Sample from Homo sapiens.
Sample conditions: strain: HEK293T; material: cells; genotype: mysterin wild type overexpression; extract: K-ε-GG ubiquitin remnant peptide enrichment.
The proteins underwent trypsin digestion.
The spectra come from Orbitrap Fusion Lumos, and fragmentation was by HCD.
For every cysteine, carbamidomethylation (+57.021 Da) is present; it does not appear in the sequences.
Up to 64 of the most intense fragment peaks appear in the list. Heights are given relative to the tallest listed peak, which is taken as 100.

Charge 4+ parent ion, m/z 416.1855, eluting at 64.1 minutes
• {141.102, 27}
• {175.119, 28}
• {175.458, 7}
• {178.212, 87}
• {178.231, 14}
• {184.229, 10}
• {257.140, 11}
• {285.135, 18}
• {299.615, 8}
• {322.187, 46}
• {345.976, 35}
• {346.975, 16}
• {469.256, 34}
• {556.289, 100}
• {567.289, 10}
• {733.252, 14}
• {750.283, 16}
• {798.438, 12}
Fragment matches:
175.119 y1 +R
322.187 y2 +F
469.256 y3 +F
556.289 y4 +S
733.252 b6
257.140 internal-FH-CO
285.135 internal-FH
Possible sequences:
1. MFHDDSMK[GG]SFFR (confidence 99%)
Mods: a diglycine remnant of ubiquitin on K8
Molecular formula: C73H104N20O21S2
Calculated monoisotopic mass: 1660.7126 Da
Mass error: +0.2 ppm
Bond coverage: 5 of 11
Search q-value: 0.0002
Protein's organism: Homo sapiens
Observed mass: 1660.713 Da
Order not shown by the fragments: M1-S6, M7-K8